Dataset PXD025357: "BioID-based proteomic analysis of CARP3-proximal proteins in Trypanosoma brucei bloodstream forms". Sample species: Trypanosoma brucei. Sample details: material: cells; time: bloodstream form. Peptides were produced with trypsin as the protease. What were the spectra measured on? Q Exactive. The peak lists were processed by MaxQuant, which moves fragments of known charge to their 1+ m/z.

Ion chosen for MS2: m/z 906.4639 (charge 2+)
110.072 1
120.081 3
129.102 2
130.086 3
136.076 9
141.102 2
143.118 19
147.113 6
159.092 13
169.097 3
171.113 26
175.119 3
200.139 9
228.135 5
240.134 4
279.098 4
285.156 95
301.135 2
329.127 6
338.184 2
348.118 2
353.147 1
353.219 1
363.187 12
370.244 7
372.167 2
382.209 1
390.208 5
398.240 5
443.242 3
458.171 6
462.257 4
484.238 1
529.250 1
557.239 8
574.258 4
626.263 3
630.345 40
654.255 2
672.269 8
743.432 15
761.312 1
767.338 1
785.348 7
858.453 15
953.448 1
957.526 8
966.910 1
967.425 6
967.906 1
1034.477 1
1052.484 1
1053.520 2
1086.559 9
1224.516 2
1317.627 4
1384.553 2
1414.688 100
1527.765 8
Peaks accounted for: y13 = 1414.69, b3 = 285.16, y6 = 630.35, b2 = 171.11, a2 = 143.12, y8 = 858.45, y7 = 743.43, y3 = 363.19, internal-IN-CO = 200.14, y10 = 1086.56, internal-PGC[+71.0371]EV = 557.24, y9 = 957.53, y14 = 1527.77, internal-PGC[+71.0371]EVD = 672.27, a4 = 370.24, internal-PGC[+71.0371] = 329.13, internal-PGC[+71.0371]E = 458.17, y1 = 147.11, b4 = 398.24, internal-IN = 228.14, y12 = 1317.63, y4 = 462.26, y1-NH3 = 130.09, internal-PA = 169.10, y1-H2O = 129.10, internal-PA-CO = 141.10, internal-PAVSE = 484.24, internal-NLPG = 382.21
Top candidate: GINLPGC[+71.0371]EVDLPAVSEK 75%; alternatively another sequence or form 25%
Measured neutral mass: 1810.913 Da